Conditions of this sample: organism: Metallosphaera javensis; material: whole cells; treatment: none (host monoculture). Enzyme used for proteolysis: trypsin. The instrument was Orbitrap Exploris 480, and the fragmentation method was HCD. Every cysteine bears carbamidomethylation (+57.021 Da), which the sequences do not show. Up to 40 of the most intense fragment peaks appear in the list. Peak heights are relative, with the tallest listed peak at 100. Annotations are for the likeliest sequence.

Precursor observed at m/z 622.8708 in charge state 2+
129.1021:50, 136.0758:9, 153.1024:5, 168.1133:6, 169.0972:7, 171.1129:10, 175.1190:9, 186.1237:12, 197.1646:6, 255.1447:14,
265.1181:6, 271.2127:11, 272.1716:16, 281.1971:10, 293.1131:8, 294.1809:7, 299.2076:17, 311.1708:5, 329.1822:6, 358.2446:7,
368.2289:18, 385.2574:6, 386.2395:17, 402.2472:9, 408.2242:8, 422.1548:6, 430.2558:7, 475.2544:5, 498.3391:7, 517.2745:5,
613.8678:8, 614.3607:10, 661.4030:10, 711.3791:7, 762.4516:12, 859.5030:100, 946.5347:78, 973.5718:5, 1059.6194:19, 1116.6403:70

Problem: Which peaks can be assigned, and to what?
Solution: 175.12 y(1), 272.17 y(2), 385.26 y(3), 498.34 y(4), 661.40 y(5), 762.45 y(6), 859.50 y(7), 430.26 y(7)^2, 946.53 y(8), 1059.62 y(9), 1116.64 y(10), 186.12 b(2), 299.21 b(3), 386.24 b(4), 973.57 b(9), 255.14 y(2)-17, 168.11 b(2)-18, 169.10 b(2)-17, 281.20 b(3)-18, 368.23 b(4)-18, 271.21 a(3), 358.24 a(4), 613.87 p-18^2, 614.36 p-17^2, 171.11 int GI, 265.12 int TY, 475.25 int PTYI, 136.08 immonium Y

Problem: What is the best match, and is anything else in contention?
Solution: KGISPTYIIPR - 99%

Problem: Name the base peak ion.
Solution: The ion observed at m/z 859.5030 is y(7). It represents the last 7 residues (PTYIIPR), charge 1+.

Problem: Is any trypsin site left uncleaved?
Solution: After K1; 1 in total.

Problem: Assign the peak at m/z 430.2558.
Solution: Ion y(7)^2 is the peak at m/z 430.2558: the last 7 residues (PTYIIPR), charge 2+.